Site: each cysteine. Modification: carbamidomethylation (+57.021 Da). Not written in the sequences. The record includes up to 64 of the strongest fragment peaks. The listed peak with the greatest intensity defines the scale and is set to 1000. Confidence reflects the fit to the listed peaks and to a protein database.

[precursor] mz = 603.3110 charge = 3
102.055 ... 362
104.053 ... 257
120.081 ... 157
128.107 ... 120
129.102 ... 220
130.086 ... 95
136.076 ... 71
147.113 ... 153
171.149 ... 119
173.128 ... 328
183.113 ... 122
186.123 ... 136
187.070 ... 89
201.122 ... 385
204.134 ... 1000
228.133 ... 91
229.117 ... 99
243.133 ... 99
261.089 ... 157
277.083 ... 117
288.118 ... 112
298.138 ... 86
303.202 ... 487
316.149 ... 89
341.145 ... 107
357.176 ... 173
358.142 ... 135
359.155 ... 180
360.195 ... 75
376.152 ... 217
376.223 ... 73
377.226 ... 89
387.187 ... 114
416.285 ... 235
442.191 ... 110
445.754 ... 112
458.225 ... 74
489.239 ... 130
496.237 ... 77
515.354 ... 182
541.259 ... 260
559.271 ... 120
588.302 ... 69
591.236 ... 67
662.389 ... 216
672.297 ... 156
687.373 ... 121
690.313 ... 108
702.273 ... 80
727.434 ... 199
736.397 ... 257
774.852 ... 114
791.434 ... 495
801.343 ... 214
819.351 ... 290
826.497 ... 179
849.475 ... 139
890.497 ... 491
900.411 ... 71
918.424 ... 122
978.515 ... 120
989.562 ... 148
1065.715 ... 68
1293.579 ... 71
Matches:
* VTDAATMEVVEM(+15.99)VLVGK	confident
PTMs: oxidation on M12
Bond coverage: 15 of 16
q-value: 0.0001
Protein: acetylglutamate kinase (AXG93_2752s1960, A0A176VTP7)
Organism: Marchantia polymorpha
Measured neutral mass: 1806.911 Da
Marked peaks:
immonium E: 102.055
immonium M: 104.053
y1-H2O: 129.102
y1-NH3: 130.086
y1: 147.113
a2: 173.128
b2-H2O: 183.113
y2-H2O: 186.123
int(DA): 187.070
b2: 201.122
y2: 204.134
int(EV): 229.117
int(ME): 261.089
int(EM(+15.99)): 277.083
int(TDA): 288.118
b3-H2O: 298.138
y3: 303.202
b3: 316.149
int(VEM(+15.99)-H2O): 358.142
int(TDAA): 359.155
int(M(+15.99)VL): 360.195
int(VEM(+15.99)): 376.152
b4: 387.187
y4: 416.285
y8(2+): 445.754
b5: 458.225
int(EM(+15.99)VL): 489.239
y5: 515.354
b6-H2O: 541.259
b6: 559.271
y6: 662.389
b7-H2O: 672.297
b7: 690.313
y7-CH4SO: 727.434
y7: 791.434
b8-H2O: 801.343
b8: 819.351
y8-CH4SO: 826.497
y8: 890.497
b9-H2O: 900.411
b9: 918.424
y9: 989.562
b12: 1293.579

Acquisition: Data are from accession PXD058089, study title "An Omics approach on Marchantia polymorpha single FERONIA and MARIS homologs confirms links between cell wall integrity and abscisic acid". The sample was prepared from Marchantia polymorpha. Sample details: run type: fraction series; material: thallus with rhizoids; pooled conditions: Tak-1, Tak-2, Mpfer-1, Mpmri-1; extract: strong cation exchange fractionation; fraction: SCX fraction 5. Digestion of the proteins employed trypsin. MS/MS on Q Exactive Plus, fragmentation by HCD.